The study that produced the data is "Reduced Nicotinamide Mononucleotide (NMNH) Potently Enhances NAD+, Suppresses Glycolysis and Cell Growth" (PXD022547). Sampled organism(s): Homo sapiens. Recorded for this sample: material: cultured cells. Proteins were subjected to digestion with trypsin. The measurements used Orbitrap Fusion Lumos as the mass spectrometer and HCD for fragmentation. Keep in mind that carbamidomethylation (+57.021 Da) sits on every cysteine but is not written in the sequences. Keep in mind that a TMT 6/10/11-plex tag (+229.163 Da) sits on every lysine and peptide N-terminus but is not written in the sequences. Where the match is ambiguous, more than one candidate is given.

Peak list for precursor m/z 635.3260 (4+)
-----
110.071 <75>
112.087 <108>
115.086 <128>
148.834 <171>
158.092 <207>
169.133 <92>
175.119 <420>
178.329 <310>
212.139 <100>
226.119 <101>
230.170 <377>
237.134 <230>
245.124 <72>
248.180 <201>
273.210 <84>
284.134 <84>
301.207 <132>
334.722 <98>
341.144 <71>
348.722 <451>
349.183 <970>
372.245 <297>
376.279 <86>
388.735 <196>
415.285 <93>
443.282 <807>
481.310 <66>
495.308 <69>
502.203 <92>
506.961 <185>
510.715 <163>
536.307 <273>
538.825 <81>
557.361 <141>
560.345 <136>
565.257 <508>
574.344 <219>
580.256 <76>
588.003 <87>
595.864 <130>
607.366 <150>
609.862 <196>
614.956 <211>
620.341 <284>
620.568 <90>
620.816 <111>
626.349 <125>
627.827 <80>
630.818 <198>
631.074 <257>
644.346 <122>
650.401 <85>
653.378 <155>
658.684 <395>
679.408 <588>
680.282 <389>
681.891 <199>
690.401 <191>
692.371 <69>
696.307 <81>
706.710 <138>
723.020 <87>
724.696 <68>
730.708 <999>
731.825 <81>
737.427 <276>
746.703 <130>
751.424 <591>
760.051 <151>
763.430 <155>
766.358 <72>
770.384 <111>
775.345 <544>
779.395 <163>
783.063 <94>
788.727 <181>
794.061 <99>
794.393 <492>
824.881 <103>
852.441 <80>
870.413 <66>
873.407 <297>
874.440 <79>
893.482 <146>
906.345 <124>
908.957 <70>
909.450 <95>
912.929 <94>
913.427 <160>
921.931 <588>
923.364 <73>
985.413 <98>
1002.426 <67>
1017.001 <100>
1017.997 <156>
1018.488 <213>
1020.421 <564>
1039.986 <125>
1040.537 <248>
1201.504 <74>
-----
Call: AAAPRPPVSAASGRPQDDTDSSR
Reliability: secure
Alternative assignments: -
Precursor error: -1.4 ppm; Bond coverage: 19 of 22; Protein match: WAS/WASL-interacting protein family member 2 (WIPF2, Q8TF74); Protein's organism: Homo sapiens; Observed mass: 2537.275 Da; Stretches of unproven order: P4-R5, Q16-D17
Interpreted peaks: b20 3+ 730.71, y3 349.18, b3 443.28, b14-NH3 2+ 751.42, y18 2+ 921.93, b5-NH3 679.41, y9 1020.42, y15 2+ 775.35, y5 565.26, b5 2+ 348.72, y1 175.12, b18 3+ 658.68, y6 680.28, intact tag 230.17, b2 372.25, y17 2+ 873.41, b17 3+ 620.34, precursor-NH3 4+ 631.07, b10 2+ 574.34, y18 3+ 614.96, y1-NH3 158.09, b13 2+ 681.89, precursor-H2O 4+ 630.82, b6-NH3 2+ 388.74, b11 2+ 609.86, b14 3+ 506.96, b22 3+ 788.73, y9 2+ 510.72, y18-NH3 2+ 913.43, b12 2+ 653.38, b1 301.21, y22 3+ 746.70, y20-NH3 2+ 1039.99, y8-NH3 906.35, imm. R-NH3 112.09, y16 2+ 824.88, int PQ 226.12, y18-H2O 2+ 912.93, a3 415.29, y9-NH3 2+ 502.20, y21 3+ 723.02, a1 273.21, b9 2+ 538.83, y13 2+ 696.31, y14 2+ 731.83, y10-NH3 2+ 580.26, y8 923.36, y2-NH3 245.12, int PQD 341.14, b19 3+ 692.37, b8 2+ 495.31